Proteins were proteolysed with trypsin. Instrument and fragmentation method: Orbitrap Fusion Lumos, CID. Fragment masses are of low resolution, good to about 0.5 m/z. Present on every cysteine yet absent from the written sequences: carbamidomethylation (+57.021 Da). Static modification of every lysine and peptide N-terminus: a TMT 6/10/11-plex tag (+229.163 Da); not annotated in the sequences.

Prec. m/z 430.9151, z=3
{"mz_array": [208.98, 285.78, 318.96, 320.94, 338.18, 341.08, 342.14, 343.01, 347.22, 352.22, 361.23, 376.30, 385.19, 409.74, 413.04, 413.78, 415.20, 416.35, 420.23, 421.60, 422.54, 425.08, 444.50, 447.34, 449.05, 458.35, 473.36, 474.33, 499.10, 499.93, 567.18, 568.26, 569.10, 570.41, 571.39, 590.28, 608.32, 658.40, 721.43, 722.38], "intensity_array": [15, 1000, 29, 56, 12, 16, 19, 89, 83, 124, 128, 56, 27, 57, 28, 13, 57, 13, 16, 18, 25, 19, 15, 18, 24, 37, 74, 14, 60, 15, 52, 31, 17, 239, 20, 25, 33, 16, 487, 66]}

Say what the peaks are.
y1 376.30, y2 473.36, y3 570.41, y3 2+ 285.78, b3 608.32, b4 721.43, b5 2+ 409.74, b6 2+ 458.35, b3-H2O 590.28, b4-H2O 2+ 352.22, b1 or b4 2+ 361.23, y2 13C 474.33, y3 13C 571.39, b4 13C 722.38

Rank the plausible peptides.
MCSIPPK (0.98)

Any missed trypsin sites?
It has none.